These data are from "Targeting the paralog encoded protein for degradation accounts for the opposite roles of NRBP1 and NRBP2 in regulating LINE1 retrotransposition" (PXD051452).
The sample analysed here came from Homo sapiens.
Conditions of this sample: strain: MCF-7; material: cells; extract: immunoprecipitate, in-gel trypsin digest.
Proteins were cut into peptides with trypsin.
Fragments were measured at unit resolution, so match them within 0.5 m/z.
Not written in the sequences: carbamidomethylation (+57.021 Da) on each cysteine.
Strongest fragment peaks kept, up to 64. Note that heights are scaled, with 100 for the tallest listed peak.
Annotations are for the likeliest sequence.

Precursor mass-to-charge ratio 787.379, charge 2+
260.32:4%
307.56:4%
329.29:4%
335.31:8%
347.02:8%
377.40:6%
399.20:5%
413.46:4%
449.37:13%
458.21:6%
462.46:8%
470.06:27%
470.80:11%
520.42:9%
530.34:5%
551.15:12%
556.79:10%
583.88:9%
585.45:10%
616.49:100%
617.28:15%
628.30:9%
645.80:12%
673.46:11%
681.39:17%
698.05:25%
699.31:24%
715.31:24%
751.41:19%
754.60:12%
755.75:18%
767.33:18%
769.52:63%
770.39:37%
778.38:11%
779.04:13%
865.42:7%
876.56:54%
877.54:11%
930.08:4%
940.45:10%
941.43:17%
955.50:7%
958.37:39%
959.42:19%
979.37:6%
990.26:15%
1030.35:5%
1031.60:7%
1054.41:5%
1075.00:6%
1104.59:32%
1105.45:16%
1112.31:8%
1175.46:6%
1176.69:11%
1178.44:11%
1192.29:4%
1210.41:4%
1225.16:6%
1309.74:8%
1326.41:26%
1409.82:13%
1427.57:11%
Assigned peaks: {"347.02": "y3", "399.20": "b4", "470.06": "b5", "583.88": "b6", "616.49": "y6", "698.05": "b7", "778.38": "precursor-H2O²⁺", "876.56": "y8", "877.54": "y8 isotope", "958.37": "b9", "959.42": "b9 isotope", "990.26": "y9", "1104.59": "y10", "1105.45": "y10 isotope", "1112.31": "b11", "1175.46": "y11", "1210.41": "b12-NH3", "1326.41": "b13", "1427.57": "b14"}
Best match: [Delta:H(2)C(2)]-DGSLANNPYPGDVTK
Chance of being right: 0.80
Other contenders: anything else, 0.20